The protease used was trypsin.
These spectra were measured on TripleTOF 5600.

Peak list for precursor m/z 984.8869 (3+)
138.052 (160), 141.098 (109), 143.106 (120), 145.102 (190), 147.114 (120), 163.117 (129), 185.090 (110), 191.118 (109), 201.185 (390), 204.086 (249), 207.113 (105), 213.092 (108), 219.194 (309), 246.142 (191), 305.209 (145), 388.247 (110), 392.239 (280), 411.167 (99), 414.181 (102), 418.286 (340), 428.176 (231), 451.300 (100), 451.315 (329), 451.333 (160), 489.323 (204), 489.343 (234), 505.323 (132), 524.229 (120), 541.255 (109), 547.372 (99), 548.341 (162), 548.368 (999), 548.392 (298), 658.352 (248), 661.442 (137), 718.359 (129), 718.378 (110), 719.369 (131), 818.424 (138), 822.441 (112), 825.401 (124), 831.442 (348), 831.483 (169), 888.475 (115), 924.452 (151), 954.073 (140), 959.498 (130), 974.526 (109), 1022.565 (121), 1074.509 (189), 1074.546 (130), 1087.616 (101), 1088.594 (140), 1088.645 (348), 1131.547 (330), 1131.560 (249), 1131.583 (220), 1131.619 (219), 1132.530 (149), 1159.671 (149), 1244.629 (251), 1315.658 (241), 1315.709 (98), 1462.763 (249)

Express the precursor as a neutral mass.
2951.639 Da, which is the difference m/z − 1.00728 multiplied by 3.

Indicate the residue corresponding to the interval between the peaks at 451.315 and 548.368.
Between the peaks lies a gap of 97.053, matching proline (P), for which the residue mass is 97.053.

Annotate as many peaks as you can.
y1 = 451.32 | y2 = 548.37 | y3 = 661.44 | y7 = 1088.65 | y8 = 1159.67 | b1 = 392.24 | b4 = 718.36 | b5 = 831.44 | b6 = 888.48 | b7 = 959.50 | b8 = 1074.55 | b9 = 1131.56 | b10 = 1244.63 | b11 = 1315.66 | b12 = 1462.76 | y6-NH3 = 974.53 | int PDSQ = 428.18 | int PDSQI = 541.26 | intact tag = 305.21

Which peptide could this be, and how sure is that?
{"(+304.21)-SPNDIGADGIAFFIAAPDSQIPK(+304.21)": "99%"}

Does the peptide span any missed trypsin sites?
None present.

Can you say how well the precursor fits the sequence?
theoretical_mz=984.8691; error=+18.1 ppm.

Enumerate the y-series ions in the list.
y1, y2, y3, y7 and y8.